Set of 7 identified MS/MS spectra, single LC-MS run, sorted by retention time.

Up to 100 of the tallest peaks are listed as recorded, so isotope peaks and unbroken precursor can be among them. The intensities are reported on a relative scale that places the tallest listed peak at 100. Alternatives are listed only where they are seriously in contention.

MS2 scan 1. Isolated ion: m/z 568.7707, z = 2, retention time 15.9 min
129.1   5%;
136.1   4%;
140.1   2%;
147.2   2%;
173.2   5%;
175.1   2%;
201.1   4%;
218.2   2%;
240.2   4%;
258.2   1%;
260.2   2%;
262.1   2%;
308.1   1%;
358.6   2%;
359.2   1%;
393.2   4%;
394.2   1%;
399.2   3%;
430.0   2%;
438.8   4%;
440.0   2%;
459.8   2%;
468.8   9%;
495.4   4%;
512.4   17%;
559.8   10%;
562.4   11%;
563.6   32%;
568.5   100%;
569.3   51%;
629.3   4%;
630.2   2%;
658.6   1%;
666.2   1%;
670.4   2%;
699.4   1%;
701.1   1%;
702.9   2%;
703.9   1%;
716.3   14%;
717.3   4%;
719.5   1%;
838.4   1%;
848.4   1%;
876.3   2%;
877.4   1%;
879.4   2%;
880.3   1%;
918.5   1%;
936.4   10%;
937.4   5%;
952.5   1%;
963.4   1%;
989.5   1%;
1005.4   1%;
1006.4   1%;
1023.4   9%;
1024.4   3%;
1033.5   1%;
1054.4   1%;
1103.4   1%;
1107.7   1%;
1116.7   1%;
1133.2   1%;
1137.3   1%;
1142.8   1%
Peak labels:
- y1, 175.1
- y2, 262.1
- y3, 399.2
- y5, 629.3
- y6, 716.3
- y6(2+), 358.6
- y7, 879.4
- y8, 936.4
- y8(2+), 468.8
- y9, 1023.4
- y9(2+), 512.4
- b2, 201.1
- b3, 258.2
- y6-NH3, 699.4
- y9-H2O, 1005.4
- b3-H2O, 240.2
- a2, 173.2
- a4, 393.2
- prec-H2O(2+), 559.8
- imm Y, 136.1
- y5 M+1, 630.2
- y6 M+1, 717.3
- y7 M+1, 880.3
- y8 M+1, 937.4
- y9 M+1, 1024.4
Likeliest peptide: LSGYSTEHSR (confidence 0.99)
Calculated mass: 1135.5258 Da
Taxon: Mus musculus
Measured neutral mass: 1135.527 Da

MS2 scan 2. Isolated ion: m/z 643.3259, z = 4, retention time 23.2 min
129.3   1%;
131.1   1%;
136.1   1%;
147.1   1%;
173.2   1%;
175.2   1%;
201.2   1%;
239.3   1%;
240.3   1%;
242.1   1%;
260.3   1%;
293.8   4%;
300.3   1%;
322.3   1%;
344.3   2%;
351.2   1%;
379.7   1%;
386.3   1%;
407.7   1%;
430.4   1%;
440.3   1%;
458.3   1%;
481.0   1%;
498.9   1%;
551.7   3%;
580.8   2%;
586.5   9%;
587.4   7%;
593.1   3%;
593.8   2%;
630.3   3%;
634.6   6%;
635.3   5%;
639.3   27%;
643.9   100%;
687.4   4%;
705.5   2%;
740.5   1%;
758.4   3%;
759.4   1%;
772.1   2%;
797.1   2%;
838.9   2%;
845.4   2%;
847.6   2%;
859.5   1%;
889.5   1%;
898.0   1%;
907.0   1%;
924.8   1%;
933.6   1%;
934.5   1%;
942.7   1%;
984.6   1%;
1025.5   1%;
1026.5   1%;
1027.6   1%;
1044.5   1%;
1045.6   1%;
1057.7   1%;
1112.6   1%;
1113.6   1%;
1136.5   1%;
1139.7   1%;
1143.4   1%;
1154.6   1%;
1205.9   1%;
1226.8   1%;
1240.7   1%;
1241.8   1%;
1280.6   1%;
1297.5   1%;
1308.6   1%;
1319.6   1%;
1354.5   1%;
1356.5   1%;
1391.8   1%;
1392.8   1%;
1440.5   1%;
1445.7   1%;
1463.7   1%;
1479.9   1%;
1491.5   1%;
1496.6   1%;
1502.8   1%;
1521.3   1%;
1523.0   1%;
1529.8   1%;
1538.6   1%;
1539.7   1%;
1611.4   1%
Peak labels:
- y5, 586.5
- y5(2+), 293.8
- y6, 687.4
- y6(2+), 344.3
- y7, 758.4
- y7(2+), 379.7
- y8, 859.5
- y8(2+), 430.4
- y22(3+), 772.1
- b2-H2O, 239.3
- b2-NH3, 240.3
- b15-H2O(2+), 797.1
- b16-H2O(2+), 847.6
- b17-H2O(2+), 898.0
- b18-H2O(2+), 933.6
- y7 M+1, 759.4
Likeliest peptide: QKEAGLSQSHDDLSNTTATPSVRK (confidence 0.90)
Calculated mass: 2569.2732 Da
Measured neutral mass: 2569.274 Da

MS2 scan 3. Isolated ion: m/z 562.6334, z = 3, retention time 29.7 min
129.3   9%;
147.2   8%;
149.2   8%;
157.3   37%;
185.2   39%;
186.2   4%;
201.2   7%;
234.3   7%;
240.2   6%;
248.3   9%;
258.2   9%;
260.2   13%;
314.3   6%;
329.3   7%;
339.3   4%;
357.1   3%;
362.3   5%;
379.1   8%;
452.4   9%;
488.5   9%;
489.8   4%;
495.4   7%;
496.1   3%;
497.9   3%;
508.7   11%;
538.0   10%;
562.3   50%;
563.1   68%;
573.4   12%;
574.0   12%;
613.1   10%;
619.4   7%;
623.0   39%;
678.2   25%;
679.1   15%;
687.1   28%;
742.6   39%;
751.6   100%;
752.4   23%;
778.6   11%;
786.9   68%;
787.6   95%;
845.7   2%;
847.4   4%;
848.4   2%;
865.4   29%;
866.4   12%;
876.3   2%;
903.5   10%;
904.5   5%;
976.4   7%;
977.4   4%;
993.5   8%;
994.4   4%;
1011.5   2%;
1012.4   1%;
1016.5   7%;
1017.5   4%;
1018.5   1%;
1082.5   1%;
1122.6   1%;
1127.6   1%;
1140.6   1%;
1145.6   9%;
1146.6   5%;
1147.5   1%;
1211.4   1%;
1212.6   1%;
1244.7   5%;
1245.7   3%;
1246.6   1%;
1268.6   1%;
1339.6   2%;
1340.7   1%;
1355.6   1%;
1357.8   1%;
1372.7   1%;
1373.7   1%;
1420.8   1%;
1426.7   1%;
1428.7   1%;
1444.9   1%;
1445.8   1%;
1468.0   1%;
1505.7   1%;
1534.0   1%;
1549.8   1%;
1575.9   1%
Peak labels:
- y1, 147.2
- y2, 234.3
- y3, 362.3
- y5, 619.4
- y7, 903.5
- y7(2+), 452.4
- y8, 1016.5
- y8(2+), 508.7
- y9, 1145.6
- y9(2+), 573.4
- y10, 1244.7
- y10(2+), 623.0
- y11, 1372.7
- y11(2+), 687.1
- y12(2+), 751.6
- y13(2+), 786.9
- b2, 185.2
- b3, 314.3
- y1-H2O, 129.3
- y12-H2O(2+), 742.6
- a2, 157.3
- y11-H2O(2+) or y11-NH3(2+), 678.2
- y7 M+1, 904.5
- y8 M+1, 1017.5
- y9 M+1, 1146.6
- y10 M+1, 1245.7
- y11 M+1, 1373.7
Likeliest peptide: IAEQVEIFHQEKSK (confidence 0.99)
Calculated mass: 1684.8784 Da
Taxon: Mus musculus
Measured neutral mass: 1684.878 Da

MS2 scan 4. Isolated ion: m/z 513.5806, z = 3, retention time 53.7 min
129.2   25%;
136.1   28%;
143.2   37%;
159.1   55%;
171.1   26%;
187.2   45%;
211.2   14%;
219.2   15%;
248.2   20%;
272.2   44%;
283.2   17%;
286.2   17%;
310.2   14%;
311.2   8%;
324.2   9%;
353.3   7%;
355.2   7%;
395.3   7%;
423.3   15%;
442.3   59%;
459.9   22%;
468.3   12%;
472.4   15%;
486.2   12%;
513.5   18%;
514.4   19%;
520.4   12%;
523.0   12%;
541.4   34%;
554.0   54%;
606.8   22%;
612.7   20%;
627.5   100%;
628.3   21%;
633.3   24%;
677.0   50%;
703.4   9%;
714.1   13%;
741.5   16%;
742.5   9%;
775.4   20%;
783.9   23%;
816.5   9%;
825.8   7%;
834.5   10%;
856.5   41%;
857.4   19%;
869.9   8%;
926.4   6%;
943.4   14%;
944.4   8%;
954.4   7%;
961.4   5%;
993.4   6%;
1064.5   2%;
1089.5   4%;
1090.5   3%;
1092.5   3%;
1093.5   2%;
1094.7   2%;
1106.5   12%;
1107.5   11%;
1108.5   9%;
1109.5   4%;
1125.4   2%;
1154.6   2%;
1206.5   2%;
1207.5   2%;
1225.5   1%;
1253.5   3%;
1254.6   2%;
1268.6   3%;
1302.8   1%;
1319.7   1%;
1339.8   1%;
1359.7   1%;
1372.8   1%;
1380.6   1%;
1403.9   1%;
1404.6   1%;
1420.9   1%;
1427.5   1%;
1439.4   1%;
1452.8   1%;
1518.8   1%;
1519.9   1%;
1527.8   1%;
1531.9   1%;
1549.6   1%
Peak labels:
- y7, 943.4
- y7(2+), 472.4
- y8, 1106.5
- y8(2+), 554.0
- y9, 1253.5
- y9(2+), 627.5
- y10(2+), 677.0
- b2, 187.2
- b3, 286.2
- y1-H2O, 129.2
- y7-NH3, 926.4
- y8-NH3, 1089.5
- y11-H2O(2+), 703.4
- a2, 159.1
- imm Y, 136.1
- y7 M+1, 944.4
- y8-NH3 M+1, 1090.5
- y9 M+1, 1254.6
Likeliest peptide: DAVFYTDRYFNK (confidence 0.90)
Calculated mass: 1537.7201 Da
Taxon: Mus musculus
Measured neutral mass: 1537.720 Da

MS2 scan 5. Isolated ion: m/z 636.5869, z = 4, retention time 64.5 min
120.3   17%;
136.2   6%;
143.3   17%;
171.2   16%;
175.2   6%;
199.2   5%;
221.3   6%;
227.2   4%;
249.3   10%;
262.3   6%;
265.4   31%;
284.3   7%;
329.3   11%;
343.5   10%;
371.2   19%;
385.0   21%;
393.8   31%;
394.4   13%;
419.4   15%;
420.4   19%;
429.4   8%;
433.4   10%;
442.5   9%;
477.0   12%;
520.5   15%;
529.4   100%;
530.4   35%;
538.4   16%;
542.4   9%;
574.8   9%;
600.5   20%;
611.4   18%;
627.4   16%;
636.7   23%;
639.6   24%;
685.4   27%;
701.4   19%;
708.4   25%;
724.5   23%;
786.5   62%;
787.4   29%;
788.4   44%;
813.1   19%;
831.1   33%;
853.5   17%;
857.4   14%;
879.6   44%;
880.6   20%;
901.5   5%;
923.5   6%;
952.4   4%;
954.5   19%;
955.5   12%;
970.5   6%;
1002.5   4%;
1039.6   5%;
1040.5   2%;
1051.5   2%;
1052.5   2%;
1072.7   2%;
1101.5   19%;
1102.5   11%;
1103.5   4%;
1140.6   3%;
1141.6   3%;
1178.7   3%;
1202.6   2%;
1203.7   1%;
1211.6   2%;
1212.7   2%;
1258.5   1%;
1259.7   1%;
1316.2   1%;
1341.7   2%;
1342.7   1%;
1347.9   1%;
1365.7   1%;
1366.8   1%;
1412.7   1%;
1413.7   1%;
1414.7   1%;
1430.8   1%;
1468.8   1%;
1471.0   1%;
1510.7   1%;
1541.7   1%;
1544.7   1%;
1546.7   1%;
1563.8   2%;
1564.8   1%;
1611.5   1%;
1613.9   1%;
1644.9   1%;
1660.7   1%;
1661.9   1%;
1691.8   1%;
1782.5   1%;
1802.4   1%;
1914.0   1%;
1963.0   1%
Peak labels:
- y1, 175.2
- y2, 262.3
- y5, 529.4
- y5(2+), 265.4
- y6, 600.5
- y7, 701.4
- y8, 788.4
- y9, 901.5
- y10, 1002.5
- y12, 1202.6
- y15, 1563.8
- y16(2+), 831.1
- y17(2+), 879.6
- b5, 538.4
- b6, 685.4
- b6(2+), 343.5
- b7, 786.5
- b7(2+), 393.8
- b8(2+), 442.5
- b11, 1178.7
- b12, 1341.7
- y20-H2O(2+), 1051.5
- b8-H2O(2+), 433.4
- b15-H2O(2+), 813.1
- imm Y, 136.2
- y5 M+1, 530.4
- b7 M+1, 787.4
- y12 M+1, 1203.7
- b12 M+1, 1342.7
- y15 M+1, 1564.8
Likeliest peptide: RPLGNFTPPPTYAETLSTAPVASR (confidence 0.99)
Calculated mass: 2542.3180 Da
Taxon: Mus musculus
Measured neutral mass: 2542.318 Da

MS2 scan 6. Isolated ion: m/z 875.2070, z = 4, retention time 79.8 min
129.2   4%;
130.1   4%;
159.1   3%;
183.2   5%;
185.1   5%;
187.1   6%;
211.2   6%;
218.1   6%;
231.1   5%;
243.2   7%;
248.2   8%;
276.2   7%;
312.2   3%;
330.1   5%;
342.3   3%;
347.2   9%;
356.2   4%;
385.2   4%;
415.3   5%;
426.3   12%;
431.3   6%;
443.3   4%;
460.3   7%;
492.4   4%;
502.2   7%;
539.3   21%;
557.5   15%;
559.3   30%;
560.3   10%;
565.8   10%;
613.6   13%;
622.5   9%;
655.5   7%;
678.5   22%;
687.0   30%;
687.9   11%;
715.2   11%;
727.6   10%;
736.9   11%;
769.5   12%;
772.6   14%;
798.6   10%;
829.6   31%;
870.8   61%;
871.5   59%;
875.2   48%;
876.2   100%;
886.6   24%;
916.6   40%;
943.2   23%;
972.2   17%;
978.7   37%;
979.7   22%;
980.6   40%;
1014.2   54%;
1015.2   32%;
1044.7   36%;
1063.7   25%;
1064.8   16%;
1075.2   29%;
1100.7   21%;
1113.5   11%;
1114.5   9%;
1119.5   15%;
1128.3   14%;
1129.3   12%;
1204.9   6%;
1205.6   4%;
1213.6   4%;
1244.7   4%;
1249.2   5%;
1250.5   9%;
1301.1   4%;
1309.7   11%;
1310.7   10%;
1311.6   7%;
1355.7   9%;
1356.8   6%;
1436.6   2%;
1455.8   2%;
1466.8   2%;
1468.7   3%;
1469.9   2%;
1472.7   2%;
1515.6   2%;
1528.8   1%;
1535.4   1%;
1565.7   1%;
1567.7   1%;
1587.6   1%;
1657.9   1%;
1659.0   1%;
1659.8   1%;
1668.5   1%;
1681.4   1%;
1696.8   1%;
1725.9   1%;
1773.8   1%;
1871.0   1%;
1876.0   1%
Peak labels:
- y3(2+), 183.2
- y5, 559.3
- y7, 769.5
- y7(2+), 385.2
- y12, 1309.7
- y15, 1657.9
- y15(2+), 829.6
- y16(2+), 886.6
- y17(2+), 943.2
- y18(2+), 978.7
- y19(2+), 1014.2
- y20(2+), 1063.7
- y21(2+), 1128.3
- y23(2+), 1249.2
- y26(2+), 1455.8
- y29(3+), 1075.2
- b2, 276.2
- b3, 347.2
- b4, 460.3
- b9(2+), 565.8
- b10(2+), 622.5
- b11(2+), 687.0
- b26(3+), 980.6
- y1-H2O, 129.2
- y1-NH3, 130.1
- b3-NH3, 330.1
- b4-NH3, 443.3
- b9-NH3, 1113.5
- b11-NH3, 1355.7
- a2, 248.2
- y21-H2O(2+) or y21-NH3(2+), 1119.5
- prec-H2O(4+), 870.8
- y5 M+1, 560.3
- b9-NH3 M+1, 1114.5
- y12 M+1, 1310.7
- b11-NH3 M+1, 1356.8
- y15 M+1, 1659.0
Likeliest peptide: QFALQREQELEVAAINPNHPLAQMPLPPSMK (confidence 0.99)
Calculated mass: 3496.7959 Da
Taxon: Mus musculus
Measured neutral mass: 3496.799 Da

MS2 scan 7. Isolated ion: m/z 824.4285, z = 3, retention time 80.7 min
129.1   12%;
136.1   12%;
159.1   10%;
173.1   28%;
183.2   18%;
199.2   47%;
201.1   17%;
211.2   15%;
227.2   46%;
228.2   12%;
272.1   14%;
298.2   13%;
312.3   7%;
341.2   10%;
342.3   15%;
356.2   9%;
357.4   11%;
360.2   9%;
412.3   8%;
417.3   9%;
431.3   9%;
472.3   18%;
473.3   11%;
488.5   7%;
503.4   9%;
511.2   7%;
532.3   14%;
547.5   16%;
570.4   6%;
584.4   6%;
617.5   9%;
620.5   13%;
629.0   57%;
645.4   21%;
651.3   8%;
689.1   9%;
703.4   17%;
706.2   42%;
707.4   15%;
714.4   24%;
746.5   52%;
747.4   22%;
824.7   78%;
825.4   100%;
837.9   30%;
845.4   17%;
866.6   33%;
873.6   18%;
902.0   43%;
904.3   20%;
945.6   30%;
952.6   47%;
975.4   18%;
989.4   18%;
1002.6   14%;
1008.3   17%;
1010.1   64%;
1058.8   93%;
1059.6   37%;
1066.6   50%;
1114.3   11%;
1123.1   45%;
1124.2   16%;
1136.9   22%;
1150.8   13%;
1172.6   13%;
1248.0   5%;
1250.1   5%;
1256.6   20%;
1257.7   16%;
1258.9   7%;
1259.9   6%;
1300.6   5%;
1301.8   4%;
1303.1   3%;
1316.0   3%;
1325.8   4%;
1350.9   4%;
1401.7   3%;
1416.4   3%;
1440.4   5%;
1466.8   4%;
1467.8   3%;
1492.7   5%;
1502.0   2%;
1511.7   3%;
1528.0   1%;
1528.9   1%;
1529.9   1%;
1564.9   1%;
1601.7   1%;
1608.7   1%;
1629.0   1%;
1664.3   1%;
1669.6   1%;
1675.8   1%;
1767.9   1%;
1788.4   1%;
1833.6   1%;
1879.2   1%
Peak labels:
- y2, 272.1
- y4, 488.5
- y10, 1172.6
- y11, 1300.6
- y12(3+), 472.3
- y14(2+), 837.9
- y15(2+), 902.0
- y17(2+), 1010.1
- y18(3+), 706.2
- y19(2+), 1123.1
- b2, 227.2
- b3, 356.2
- y19-H2O(2+), 1114.3
- a2, 199.2
- y8 or b8, 945.6
- y18(2+) or b9, 1058.8
- y11 M+1, 1301.8
Likeliest peptide: LLEPESEFIIKVQDINDSEPR (confidence 0.99)
Calculated mass: 2470.2591 Da
Taxon: Mus musculus
Measured neutral mass: 2470.264 Da

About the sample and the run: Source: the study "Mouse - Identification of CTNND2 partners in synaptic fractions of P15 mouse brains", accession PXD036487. The sample was prepared from Mus musculus. Sample details: strain: Swiss; material: brain synaptic membrane fraction; time: postnatal day 15. enzyme=trypsin. Recorded with HCD fragmentation (instrument: Orbitrap Fusion). Expect fragment mass errors of up to 0.5 m/z.